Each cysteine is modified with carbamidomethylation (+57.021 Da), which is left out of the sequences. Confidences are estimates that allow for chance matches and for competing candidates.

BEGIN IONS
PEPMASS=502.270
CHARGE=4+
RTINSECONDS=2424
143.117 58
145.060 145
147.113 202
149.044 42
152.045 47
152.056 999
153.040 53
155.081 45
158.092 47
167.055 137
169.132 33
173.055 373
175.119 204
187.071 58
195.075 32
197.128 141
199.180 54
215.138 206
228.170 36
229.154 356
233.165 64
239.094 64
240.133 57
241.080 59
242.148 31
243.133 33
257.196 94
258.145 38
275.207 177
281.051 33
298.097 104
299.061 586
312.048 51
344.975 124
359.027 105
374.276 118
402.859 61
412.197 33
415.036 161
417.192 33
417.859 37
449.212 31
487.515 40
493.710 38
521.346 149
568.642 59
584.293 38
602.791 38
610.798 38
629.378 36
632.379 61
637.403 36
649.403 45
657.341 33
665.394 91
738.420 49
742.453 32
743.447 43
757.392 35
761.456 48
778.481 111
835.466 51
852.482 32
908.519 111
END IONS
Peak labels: y(1) at 147.113, y(2) at 275.207, y(3) at 374.276, y(4) at 521.346, y(5) at 649.403, y(7) at 835.466, b(1) at 173.055, y(2)-18 at 257.196, y(5)-17 at 632.379, y(10)-18^2+ at 602.791, a(1) at 145.060, a(2) at 258.145
Interpretation: [Carbamyl]-EIEKKLEEEGEQFVKK - fairly high
Modified residues: carbamylation on the N-terminus
Calculated monoisotopic mass: 2005.0368 Da
Intensity explained: 23%
Measured neutral mass: 2005.051 Da
Stretches of unproven order: I2-E9, G10-E11

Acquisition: Organism(s): Homo sapiens. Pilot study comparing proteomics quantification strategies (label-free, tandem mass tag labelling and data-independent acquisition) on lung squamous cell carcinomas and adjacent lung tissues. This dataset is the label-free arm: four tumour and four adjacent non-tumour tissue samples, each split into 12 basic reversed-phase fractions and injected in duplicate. Conditions of this sample: material: lung tissue; clinical group: lung squamous cell carcinoma tumor; method: label-free LC-MS/MS, Q Exactive, basic reversed-phase fractionation; fraction: bRPLC fraction 05. Digestion was done with trypsin. The spectra were recorded with HCD fragmentation.